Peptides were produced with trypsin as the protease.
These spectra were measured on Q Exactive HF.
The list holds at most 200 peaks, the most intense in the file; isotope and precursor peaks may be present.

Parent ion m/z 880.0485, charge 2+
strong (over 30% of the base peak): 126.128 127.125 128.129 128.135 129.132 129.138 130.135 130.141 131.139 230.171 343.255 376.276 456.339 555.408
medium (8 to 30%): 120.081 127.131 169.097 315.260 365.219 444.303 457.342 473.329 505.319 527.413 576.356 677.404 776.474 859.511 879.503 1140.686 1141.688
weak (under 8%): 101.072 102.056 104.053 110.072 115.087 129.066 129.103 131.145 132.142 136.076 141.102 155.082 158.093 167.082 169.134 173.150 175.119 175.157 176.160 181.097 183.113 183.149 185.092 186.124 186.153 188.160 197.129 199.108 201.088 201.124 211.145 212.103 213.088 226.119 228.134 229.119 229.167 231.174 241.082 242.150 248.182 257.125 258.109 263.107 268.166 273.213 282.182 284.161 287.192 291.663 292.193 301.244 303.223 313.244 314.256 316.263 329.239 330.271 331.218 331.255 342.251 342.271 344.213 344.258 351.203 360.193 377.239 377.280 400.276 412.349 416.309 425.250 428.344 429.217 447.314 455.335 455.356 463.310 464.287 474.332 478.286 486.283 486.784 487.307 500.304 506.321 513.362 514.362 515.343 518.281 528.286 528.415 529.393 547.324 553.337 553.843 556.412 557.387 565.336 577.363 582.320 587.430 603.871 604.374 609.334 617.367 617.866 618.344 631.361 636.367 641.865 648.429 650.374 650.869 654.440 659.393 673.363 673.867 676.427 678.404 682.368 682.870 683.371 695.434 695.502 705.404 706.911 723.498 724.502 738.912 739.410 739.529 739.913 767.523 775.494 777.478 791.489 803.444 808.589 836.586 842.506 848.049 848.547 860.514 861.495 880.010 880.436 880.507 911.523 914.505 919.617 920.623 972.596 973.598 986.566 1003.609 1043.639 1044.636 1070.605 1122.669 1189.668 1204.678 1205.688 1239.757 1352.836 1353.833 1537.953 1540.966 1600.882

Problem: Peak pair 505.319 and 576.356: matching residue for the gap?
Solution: The residue matching the gap of 71.037 is alanine (A), residue mass 71.037.

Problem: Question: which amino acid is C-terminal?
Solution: K, that is, lysine.

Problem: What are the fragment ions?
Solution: y1 +K(+229.16) = 376.28; y2 +E = 505.32; y3 +A = 576.36; y4 +T = 677.40; y5 +V = 776.47; y9 = 1204.68; b1 +(+229.16)-I = 343.26; b2 +L = 456.34; b3 +V = 555.41; b5 +PA = 723.50; b6 +L = 836.59; y2-H2O = 487.31; y4-H2O = 659.39; y6-CH4SO = 859.51; y7-CH4SO = 972.60; y9-CH4SO = 1140.69; y10-CH4SO = 1239.76; y11-CH4SO = 1352.84; b7-CH4SO = 919.62; a1 = 315.26; a2 = 428.34; a3 = 527.41; a5 = 695.50; a6 = 808.59; prec-CH4SO++ = 848.05; int PA-CO = 141.10; int PA = 169.10; int VP-CO = 169.13; int VT-H2O = 183.11; int VP = 197.13; int AE = 201.09; int VT = 201.12; int VPA = 268.17; int PAL = 282.18; int LM(+15.99)V = 360.19; int PALM(+15.99) = 429.22; int PALM(+15.99)V = 528.29; immonium E = 102.06; immonium M = 104.05; intact tag = 230.17; tag reporter = 126.13; tag reporter = 127.13; tag reporter = 127.13; tag reporter = 128.13; tag reporter = 128.14; tag reporter = 129.13; tag reporter = 129.14; tag reporter = 130.14; tag reporter = 130.14; tag reporter = 131.14; tag reporter = 131.15; tag reporter isotope = 132.14; intact tag isotope = 231.17; a1 isotope = 316.26; b1 isotope = 344.26; y1 isotope = 377.28; b2 isotope = 457.34; y2 isotope = 506.32; a3 isotope = 528.42; b3 isotope = 556.41; y3 isotope = 577.36; y4 isotope = 678.40; b5 isotope = 724.50; y5 isotope = 777.48; prec-CH4SO++ isotope = 848.55; y6-CH4SO isotope = 860.51; b7-CH4SO isotope = 920.62; y7-CH4SO isotope = 973.60; y9-CH4SO isotope = 1141.69; y9 isotope = 1205.69; y11-CH4SO isotope = 1353.83

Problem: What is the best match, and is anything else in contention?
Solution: (+229.16)-ILVPALM(+15.99)VTAEK(+229.16) (prob. 0.99)

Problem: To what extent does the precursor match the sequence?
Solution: m/z (calc) = 880.0438; error = +5.3 ppm.

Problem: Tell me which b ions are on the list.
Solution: b1, b2, b3, b5 and b6.